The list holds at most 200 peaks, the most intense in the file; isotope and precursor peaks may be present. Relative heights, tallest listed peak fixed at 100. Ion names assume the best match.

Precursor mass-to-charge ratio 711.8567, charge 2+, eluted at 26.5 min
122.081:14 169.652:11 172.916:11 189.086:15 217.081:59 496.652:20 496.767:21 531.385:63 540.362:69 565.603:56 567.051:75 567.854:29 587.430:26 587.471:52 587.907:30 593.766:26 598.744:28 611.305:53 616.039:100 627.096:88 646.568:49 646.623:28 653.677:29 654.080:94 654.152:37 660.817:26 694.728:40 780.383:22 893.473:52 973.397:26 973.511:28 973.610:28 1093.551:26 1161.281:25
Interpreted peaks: 189.086 (a2) | 217.081 (b2) | 780.383 (y7) | 893.473 (y8) | 1093.551 (y10)
Sequences that fit:
* SEIAEISSFTNPK (strong)
Modifications: none | Chemical formula: C62H99N15O23 | Precursor mass error: -3.5 ppm | Bonds covered: 4 of 12 | From protein: Dynein heavy chain (SS50377_18583, V6LBC6) | Measured neutral mass: 1421.699 Da

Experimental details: Material from Spironucleus salmonicida was analysed. Experimental condition: extract: native anti-HA co-immunoprecipitation eluate. Proteins were subjected to digestion with trypsin. The measurements were made on Orbitrap Fusion Lumos.